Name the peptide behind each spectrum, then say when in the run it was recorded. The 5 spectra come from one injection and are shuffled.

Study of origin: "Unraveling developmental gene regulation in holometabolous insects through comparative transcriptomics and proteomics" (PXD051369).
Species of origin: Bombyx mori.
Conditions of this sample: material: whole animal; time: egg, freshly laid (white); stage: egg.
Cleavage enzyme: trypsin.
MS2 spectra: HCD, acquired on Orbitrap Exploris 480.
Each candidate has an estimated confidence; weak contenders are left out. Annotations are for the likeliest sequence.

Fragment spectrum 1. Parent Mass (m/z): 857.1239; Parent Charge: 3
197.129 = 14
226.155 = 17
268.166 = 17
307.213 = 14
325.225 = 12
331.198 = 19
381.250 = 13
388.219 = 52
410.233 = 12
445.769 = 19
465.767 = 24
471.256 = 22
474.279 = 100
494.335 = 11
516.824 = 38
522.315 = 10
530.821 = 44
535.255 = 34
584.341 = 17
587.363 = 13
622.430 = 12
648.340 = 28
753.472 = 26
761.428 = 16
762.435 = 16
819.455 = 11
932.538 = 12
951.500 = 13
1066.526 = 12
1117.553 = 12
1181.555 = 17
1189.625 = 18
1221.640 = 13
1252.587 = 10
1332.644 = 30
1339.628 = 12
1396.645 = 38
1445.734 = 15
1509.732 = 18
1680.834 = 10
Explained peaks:
| m/z | ion |
|---|---|
| 197.129 | PV internal |
| 226.155 | b2 |
| 268.166 | PVA internal |
| 307.213 | b3-H2O |
| 325.225 | b3 |
| 331.198 | y3 |
| 381.250 | PVAL internal |
| 388.219 | y4 |
| 445.769 | b8(2+) |
| 465.767 | b9-NH3(2+) |
| 471.256 | y5-CH4SO |
| 474.279 | b9(2+) |
| 494.335 | PVALL internal |
| 530.821 | b10(2+) |
| 535.255 | y5 |
| 584.341 | y6-CH4SO |
| 587.363 | b11(2+) |
| 622.430 | b6 |
| 648.340 | y6 |
| 753.472 | b7 |
| 761.428 | y7 |
| 951.500 | y8 |
| 1066.526 | y9 |
| 1117.553 | y10-CH4SO |
| 1181.555 | y10 |
| 1252.587 | y11 |
| 1332.644 | y13-CH4SO |
| 1339.628 | y12 |
| 1396.645 | y13 |
| 1445.734 | y14-CH4SO |
| 1509.732 | y14 |
Proposed peptide: KPVALLMHGLLGSADDW(kyn)LLM(ox)GPSK
Confidence in the match: strong
Not ruled out: none close
Elution time: 108.4 minutes

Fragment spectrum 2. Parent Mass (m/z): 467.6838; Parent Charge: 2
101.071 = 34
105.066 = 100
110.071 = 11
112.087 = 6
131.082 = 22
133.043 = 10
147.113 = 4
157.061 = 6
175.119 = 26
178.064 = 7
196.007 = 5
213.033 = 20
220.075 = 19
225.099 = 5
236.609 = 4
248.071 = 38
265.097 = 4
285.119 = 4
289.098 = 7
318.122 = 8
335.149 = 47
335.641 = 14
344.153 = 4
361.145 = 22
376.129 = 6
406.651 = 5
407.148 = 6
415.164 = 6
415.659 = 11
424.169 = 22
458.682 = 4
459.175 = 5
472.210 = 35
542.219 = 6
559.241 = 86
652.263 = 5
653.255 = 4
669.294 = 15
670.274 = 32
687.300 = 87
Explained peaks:
| m/z | ion |
|---|---|
| 101.071 | imm. Q |
| 110.071 | imm. H |
| 112.087 | imm. R-NH3 |
| 133.043 | imm. C(cam) |
| 175.119 | y1 |
| 220.075 | a2 |
| 225.099 | SH internal |
| 248.071 | b2 |
| 289.098 | C(cam)Q internal |
| 318.122 | y2-NH3 |
| 335.149 | y2 |
| 335.641 | y5-NH3(2+) |
| 344.153 | y5(2+) |
| 376.129 | b3 |
| 415.164 | y6-H2O(2+) |
| 415.659 | y6-NH3(2+) |
| 424.169 | y6(2+) |
| 458.682 | parent-H2O(2+) |
| 459.175 | parent-NH3(2+) |
| 472.210 | y3 |
| 542.219 | y4-NH3 |
| 559.241 | y4 |
| 669.294 | y5-H2O |
| 670.274 | y5-NH3 |
| 687.300 | y5 |
Proposed peptide: SC(cam)QSHC(cam)R
Confidence in the match: very strong
Not ruled out: none close
Elution time: 15.3 minutes

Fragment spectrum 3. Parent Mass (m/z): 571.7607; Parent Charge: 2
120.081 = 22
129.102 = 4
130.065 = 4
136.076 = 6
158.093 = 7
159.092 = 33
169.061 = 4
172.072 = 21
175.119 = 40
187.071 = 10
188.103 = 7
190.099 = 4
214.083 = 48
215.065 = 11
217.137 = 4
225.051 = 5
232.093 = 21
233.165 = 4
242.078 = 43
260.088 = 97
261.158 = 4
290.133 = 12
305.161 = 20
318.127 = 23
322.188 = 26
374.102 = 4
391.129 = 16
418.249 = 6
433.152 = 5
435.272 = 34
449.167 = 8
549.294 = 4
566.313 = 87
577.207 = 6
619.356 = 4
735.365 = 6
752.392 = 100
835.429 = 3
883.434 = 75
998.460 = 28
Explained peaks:
| m/z | ion |
|---|---|
| 120.081 | imm. F |
| 158.093 | y1-NH3 |
| 159.092 | imm. W |
| 175.119 | y1 |
| 232.093 | a2 |
| 233.165 | IF-CO internal |
| 242.078 | b2-H2O |
| 260.088 | b2 |
| 261.158 | IF internal |
| 290.133 | MW-CO internal |
| 305.161 | y2-NH3 |
| 318.127 | MW internal |
| 322.188 | y2 |
| 391.129 | b3 |
| 418.249 | y3-NH3 |
| 433.152 | DMW internal |
| 435.272 | y3 |
| 449.167 | MWM internal |
| 566.313 | y4 |
| 577.207 | b4 |
| 735.365 | y5-NH3 |
| 752.392 | y5 |
| 883.434 | y6 |
| 998.460 | y7 |
Proposed peptide: (cam)-SDMWMIFR
Confidence in the match: strong
Not ruled out: none close
Elution time: 109.0 minutes

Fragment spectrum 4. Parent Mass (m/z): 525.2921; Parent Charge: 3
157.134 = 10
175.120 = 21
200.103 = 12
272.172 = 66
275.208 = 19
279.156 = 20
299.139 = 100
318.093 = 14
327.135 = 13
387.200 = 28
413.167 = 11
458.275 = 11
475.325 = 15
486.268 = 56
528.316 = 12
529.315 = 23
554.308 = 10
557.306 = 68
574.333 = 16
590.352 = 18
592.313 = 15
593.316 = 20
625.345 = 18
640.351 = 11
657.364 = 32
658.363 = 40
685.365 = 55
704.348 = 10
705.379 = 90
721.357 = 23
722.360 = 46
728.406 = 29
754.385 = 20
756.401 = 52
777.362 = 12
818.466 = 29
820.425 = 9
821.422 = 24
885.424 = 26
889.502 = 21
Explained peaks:
| m/z | ion |
|---|---|
| 200.103 | AQ internal |
| 275.208 | y2 |
| 279.156 | b5(2+) |
| 318.093 | N(deam)DS internal |
| 387.200 | b3 |
| 458.275 | a4 |
| 475.325 | y4 |
| 486.268 | b4 |
| 529.315 | a5 |
| 557.306 | b5 |
| 590.352 | y5 |
| 685.365 | b6 |
| 705.379 | y6 |
| 728.406 | a7 |
| 756.401 | b7 |
| 818.466 | y7 |
| 889.502 | y8 |
Proposed peptide: RTEVAQAIN(deam)DSLKK
Confidence in the match: very strong
Not ruled out: none close
Elution time: 39.5 minutes

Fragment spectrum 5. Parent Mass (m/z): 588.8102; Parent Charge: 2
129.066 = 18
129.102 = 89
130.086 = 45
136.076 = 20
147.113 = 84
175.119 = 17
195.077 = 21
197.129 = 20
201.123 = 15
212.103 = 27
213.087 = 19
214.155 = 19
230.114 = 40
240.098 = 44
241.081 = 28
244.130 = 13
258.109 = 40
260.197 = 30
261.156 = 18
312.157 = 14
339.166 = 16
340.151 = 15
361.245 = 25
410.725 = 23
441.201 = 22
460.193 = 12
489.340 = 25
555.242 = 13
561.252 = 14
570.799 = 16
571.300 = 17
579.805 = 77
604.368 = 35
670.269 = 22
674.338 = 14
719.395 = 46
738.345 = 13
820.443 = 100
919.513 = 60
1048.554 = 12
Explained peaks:
| m/z | ion |
|---|---|
| 129.102 | y1-H2O |
| 130.086 | y1-NH3 |
| 147.113 | y1 |
| 201.123 | VT internal |
| 230.114 | a2 |
| 240.098 | b2-H2O |
| 241.081 | b2-NH3 |
| 244.130 | DK internal |
| 258.109 | b2 |
| 260.197 | y2 |
| 339.166 | b3-H2O |
| 340.151 | b3-NH3 |
| 361.245 | y3 |
| 410.725 | y7(2+) |
| 441.201 | b4-NH3 |
| 489.340 | y4 |
| 555.242 | b5-H2O |
| 579.805 | parent-H2O(2+) |
| 604.368 | y5 |
| 670.269 | b6-H2O |
| 719.395 | y6 |
| 820.443 | y7 |
| 919.513 | y8 |
| 1048.554 | y9 |
Proposed peptide: QEVTDDKTLK
Confidence in the match: very strong
Not ruled out: none close
Elution time: 49.6 minutes